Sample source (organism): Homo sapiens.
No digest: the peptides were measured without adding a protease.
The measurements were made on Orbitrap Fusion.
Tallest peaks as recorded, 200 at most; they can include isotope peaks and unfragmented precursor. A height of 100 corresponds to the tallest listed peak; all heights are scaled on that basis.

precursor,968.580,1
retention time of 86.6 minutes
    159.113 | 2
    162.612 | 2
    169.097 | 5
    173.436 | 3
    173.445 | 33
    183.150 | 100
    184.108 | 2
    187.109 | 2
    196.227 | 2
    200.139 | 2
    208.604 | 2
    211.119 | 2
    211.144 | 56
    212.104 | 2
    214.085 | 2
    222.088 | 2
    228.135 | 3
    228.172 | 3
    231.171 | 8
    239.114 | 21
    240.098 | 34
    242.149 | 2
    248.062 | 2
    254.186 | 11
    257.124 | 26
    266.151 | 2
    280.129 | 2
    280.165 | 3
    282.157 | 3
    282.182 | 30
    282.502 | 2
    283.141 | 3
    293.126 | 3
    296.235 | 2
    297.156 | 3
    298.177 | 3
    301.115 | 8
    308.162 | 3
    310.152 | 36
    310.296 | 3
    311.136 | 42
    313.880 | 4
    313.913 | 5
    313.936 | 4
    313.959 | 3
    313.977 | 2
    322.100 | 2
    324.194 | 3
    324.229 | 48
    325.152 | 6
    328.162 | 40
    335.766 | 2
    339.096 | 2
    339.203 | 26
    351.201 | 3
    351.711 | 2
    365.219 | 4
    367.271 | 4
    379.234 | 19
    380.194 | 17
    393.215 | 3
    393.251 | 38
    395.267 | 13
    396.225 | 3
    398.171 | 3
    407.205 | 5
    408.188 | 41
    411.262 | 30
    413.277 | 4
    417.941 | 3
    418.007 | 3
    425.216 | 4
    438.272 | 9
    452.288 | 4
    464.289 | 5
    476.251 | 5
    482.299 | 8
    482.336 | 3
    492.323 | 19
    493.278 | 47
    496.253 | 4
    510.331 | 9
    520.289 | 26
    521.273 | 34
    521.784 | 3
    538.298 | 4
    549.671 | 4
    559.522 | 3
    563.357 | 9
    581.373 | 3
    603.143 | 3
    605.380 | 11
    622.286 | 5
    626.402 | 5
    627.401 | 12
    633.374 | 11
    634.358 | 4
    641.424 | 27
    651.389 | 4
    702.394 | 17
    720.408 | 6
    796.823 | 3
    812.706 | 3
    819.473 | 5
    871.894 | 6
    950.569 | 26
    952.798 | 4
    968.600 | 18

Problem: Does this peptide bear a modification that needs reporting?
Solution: None.

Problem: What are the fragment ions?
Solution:
y2: 231.171
y6: 641.424
b2: 257.124
b3: 328.162
b4: 425.216
b5: 538.298
b6: 651.389
y4-18: 413.277
b4-18: 407.205
b4-17: 408.188
b5-18: 520.289
b5-17: 521.273
b6-18: 633.374
b6-17: 634.358
b7-18: 720.408
b8-18: 819.473
p-18: 950.569
int API: 282.182
int QAP: 297.156
int PIL: 324.229
int APIL: 395.267
int PILS: 411.262
int PILSV: 510.331

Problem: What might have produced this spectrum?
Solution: QQAPILSVL
Estimated probability: 0.99

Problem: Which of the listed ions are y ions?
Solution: y2 and y6.